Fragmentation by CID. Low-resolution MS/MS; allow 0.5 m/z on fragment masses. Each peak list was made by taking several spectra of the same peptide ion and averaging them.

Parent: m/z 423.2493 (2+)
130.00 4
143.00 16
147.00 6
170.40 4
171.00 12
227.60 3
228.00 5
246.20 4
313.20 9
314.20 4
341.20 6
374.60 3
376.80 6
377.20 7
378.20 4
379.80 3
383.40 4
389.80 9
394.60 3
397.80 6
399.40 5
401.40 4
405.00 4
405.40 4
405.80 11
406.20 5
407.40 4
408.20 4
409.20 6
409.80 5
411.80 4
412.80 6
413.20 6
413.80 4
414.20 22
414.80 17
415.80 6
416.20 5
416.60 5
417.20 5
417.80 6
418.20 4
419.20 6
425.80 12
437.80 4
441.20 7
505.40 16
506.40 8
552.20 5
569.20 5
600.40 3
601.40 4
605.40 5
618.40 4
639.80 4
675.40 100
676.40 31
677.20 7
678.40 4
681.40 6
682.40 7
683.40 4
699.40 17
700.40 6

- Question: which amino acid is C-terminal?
  K = lysine.

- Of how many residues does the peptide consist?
  Residue count: 8.

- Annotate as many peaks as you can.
  y1 +K 147.00, y2 +V 246.20, y3 +M 377.20, y4 +Q 505.40, y5 +L 618.40, y6 +G 675.40, b2 +GL 171.00, b4 +GL 341.20, b7 +QMV 699.40, b7-H2O 681.40, b7-NH3 682.40, a2 143.00, a4 313.20, prec-H2O^2 414.20, y6 13C 676.40, b7 13C 700.40

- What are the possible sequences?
  GLGLQMVK, probability 99%

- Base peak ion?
  Peak m/z 675.40 -> y6: the last 6 residues (GLQMVK), charge 1+.

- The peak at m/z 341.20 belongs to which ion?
  m/z: 341.20 | Ion: b4 | Description: the first 4 residues (GLGL), charge 1+

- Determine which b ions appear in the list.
  b2, b4 and b7.